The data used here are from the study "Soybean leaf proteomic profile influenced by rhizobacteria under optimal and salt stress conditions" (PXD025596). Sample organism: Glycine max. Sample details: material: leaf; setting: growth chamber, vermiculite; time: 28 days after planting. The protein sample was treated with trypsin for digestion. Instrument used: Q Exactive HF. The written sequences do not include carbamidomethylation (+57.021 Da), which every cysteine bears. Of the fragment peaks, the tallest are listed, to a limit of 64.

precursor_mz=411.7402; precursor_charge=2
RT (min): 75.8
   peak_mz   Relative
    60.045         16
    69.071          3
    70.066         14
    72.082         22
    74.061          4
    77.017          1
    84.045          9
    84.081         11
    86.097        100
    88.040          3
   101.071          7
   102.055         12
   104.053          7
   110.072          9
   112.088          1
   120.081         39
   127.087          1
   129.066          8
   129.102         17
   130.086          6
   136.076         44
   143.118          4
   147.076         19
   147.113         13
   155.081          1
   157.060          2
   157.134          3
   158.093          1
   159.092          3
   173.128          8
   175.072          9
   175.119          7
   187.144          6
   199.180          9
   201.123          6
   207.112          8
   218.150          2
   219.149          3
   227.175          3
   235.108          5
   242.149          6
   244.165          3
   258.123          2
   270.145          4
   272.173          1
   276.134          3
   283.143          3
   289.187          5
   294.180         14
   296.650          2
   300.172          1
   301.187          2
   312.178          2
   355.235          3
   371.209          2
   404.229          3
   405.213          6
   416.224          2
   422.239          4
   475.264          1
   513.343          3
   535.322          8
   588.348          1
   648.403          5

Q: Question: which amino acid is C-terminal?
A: It is lysine (K).

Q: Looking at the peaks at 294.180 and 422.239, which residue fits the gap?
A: The interval measures 128.059 and matches glutamine (Q), residue mass 128.059.

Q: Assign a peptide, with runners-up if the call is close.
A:
  SSLIQFK (very high, 99%)

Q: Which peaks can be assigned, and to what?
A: 86.097 = L/I immonium, 120.081 = F immonium, 147.076 = a2, 129.102 = y1-H2O, 60.045 = a1, 294.180 = y2, 147.113 = y1, 84.081 = K-NH3 immonium, 199.180 = internal LI-CO, 84.045 = Q-NH3 immonium, 175.072 = b2, 173.128 = internal SL-CO, 535.322 = y4, 101.071 = Q immonium, 405.213 = y3-NH3, 201.123 = internal SL, 242.149 = internal IQ, 130.086 = y1-NH3, 648.403 = y5, 422.239 = y3, 270.145 = b3-H2O, 355.235 = internal LIQ, 404.229 = y3-H2O, 227.175 = internal LI, 276.134 = internal QF, 157.060 = b2-H2O

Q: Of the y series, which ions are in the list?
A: y1, y2, y3, y4 and y5.

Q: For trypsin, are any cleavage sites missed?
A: Missed cleavages: none.

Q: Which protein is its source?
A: Protein LURP-one-related 15 (LOC100795989, I1N351), residues 121 to 127; the same sequence is also encoded elsewhere (other genes: 2).